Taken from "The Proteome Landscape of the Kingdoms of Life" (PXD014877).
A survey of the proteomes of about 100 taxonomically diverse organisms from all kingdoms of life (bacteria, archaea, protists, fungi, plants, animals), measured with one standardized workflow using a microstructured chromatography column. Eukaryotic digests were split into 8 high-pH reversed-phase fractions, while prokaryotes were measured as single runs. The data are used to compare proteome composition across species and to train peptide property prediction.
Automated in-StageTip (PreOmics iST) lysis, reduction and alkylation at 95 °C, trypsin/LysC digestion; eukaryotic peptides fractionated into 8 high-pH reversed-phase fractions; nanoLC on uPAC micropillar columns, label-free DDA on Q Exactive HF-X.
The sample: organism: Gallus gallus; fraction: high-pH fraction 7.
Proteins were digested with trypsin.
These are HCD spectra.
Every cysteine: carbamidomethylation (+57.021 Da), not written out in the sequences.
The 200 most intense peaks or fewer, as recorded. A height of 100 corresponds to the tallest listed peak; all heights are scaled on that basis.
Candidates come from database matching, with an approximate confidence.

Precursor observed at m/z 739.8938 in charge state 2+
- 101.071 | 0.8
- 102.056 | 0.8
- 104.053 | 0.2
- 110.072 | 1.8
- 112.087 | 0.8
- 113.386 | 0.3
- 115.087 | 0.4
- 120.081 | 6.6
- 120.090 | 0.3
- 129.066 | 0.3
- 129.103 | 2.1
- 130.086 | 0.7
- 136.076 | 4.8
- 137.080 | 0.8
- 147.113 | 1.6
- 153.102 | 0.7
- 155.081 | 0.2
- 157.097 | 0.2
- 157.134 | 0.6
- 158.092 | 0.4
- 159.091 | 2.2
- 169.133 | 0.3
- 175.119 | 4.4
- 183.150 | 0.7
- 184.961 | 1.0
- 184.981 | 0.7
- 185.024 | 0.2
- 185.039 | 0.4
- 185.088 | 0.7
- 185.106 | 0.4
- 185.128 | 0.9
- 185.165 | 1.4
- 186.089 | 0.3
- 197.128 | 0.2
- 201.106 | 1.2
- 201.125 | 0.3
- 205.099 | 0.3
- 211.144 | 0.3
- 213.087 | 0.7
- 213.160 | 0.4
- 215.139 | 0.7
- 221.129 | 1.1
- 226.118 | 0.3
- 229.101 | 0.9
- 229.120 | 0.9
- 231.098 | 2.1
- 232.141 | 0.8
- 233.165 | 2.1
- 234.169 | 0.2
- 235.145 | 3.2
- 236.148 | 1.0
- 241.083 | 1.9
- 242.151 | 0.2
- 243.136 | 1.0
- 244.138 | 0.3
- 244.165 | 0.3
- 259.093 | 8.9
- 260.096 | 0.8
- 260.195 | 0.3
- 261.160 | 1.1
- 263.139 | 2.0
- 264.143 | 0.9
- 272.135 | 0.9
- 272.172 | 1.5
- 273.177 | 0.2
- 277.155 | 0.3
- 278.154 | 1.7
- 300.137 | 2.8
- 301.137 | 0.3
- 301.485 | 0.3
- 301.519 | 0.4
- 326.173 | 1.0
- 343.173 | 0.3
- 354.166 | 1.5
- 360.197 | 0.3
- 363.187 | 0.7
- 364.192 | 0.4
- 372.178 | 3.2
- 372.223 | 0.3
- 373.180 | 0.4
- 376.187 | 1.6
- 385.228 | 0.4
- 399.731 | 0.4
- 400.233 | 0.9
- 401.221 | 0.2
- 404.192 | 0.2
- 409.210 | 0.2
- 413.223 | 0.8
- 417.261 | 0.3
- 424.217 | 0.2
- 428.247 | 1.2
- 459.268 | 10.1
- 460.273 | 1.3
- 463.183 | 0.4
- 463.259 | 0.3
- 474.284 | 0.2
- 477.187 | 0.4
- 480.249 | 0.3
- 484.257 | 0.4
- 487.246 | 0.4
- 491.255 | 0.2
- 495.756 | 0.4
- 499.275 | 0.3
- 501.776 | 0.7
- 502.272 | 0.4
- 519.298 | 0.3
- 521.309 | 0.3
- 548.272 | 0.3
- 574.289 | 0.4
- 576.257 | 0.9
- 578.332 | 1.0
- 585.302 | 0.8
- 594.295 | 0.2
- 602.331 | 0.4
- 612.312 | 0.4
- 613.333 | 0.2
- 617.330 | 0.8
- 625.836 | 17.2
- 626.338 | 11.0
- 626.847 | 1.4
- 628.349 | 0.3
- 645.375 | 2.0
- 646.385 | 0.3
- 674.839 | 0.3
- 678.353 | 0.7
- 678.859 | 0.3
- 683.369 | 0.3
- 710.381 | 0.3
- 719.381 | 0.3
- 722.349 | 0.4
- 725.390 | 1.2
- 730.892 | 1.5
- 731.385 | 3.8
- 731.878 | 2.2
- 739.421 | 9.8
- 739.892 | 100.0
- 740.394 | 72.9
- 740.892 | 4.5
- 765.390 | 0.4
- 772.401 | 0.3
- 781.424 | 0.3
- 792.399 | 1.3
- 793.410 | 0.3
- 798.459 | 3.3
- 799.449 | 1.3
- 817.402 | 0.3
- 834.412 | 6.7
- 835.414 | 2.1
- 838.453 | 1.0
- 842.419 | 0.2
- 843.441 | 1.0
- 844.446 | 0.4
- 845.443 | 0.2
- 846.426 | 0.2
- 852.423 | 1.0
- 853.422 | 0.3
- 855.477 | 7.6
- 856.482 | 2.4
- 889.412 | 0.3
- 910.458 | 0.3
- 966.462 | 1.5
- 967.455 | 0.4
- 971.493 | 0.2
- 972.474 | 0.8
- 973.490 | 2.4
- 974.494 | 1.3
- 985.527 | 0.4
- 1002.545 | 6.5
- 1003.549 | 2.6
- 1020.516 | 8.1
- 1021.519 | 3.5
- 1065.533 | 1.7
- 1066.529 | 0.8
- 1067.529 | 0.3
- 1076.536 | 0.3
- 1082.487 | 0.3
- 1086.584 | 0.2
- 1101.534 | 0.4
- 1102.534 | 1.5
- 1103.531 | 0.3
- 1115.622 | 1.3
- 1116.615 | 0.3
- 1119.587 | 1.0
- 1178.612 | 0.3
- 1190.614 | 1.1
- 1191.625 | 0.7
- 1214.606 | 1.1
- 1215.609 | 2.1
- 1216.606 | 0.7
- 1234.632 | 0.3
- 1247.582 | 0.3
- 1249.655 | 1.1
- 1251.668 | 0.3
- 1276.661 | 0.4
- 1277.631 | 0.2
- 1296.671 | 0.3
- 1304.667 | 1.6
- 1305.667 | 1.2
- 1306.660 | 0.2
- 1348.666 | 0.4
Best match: LDFIRPYDVANR
Estimated probability: 0.99
Competing matches: none close
Modified residues: none
Monoisotopic mass: 1477.7678 Da
Error: +3.6 ppm
Matched intensity: 66%
From protein: Proteasome subunit beta (cpsmb7, Q7ZT63)
Protein positions: 226-237
Precursor neutral mass: 1477.773 Da
Labelled peaks: 112.087: Imm-R-NH3; 120.081: Imm-F; 136.076: Imm-Y; 137.080: Imm-Y isotope; 158.092: y1-NH3; 175.119: y1; 186.089: int. AN; 201.125: a2; 229.120: b2; 233.165: int. FI-CO; 234.169: int. FI-CO isotope; 261.160: int. FI; 272.135: y2-NH3; 343.173: y3-NH3; 360.197: y3; 376.187: b3; 417.261: int. FIR; 459.268: y4; 460.273: y4 isotope; 487.246: y8-NH3++; 495.756: y8++; 574.289: y5; 625.836: y10++; 626.338: y10++ isotope; 628.349: b5-NH3; 645.375: b5; 674.839: y11-NH3++; 730.892: precursor-H2O++; 731.385: precursor-NH3++; 739.892: precursor++; 740.394: precursor++ isotope; 740.892: precursor++ 2nd isotope; 834.412: y7; 835.414: y7 isotope; 973.490: y8-NH3; 974.494: y8-NH3 isotope; 1020.516: b8; 1021.519: b8 isotope; 1119.587: b9; 1190.614: b10; 1191.625: b10 isotope; 1304.667: b11; 1305.667: b11 isotope; 1306.660: b11 2nd isotope; 1348.666: y11-NH3